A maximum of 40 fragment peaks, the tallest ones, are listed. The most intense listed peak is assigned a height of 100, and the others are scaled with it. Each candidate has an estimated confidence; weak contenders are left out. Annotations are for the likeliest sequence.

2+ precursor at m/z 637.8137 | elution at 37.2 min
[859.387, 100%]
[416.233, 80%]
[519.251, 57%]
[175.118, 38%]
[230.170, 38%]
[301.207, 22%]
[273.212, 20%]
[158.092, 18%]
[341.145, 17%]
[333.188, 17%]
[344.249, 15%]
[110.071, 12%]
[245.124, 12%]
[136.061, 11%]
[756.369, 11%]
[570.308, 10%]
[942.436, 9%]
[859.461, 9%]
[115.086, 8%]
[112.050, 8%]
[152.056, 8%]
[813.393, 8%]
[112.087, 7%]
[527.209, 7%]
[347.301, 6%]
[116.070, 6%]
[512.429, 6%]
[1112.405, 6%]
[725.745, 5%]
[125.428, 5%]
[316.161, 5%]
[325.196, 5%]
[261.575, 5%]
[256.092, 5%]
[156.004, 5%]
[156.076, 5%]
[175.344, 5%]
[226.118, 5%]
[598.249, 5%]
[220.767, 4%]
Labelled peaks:
112.087 → immonium R-NH3
158.092 → y_1-NH3
175.118 → y_1
226.118 → int. PGA
230.170 → cleaved tag
245.124 → y_2-NH3
273.212 → a_1
301.207 → b_1
316.161 → y_3-NH3
333.188 → y_3
341.145 → int. DPGA
416.233 → b_2
519.251 → y_5
527.209 → int. PGADGE
570.308 → b_4
756.369 → b_6
813.393 → b_7
859.387 → y_9
942.436 → b_8
Leading candidate: (+229.16)-ADPGADGEASR
Probability: 99%
Modified residues: a TMT 6/10/11-plex tag on the N-terminus | Molecular formula: C48[13C]4H84N15[15N]O21 | Calculated mass: 1273.6101 Da | Precursor mass error: +2.1 ppm | Explained intensity: 77% | Bonds covered: 7 of 10 | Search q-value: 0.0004 | From protein: DNA polymerase epsilon catalytic subunit A (POLE, Q07864) | Position in protein: 11-21 | Neutral mass: 1273.613 Da | Order taken from the database: P3-G4, A5-D6, A9-S10

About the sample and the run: This sample is of Homo sapiens origin. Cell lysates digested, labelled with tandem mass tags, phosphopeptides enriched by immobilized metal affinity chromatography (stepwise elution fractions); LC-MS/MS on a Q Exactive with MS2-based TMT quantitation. Recorded for this sample: strain: MIA PaCa-2; material: cells. The digest was prepared with trypsin. Which instrument? Q Exactive.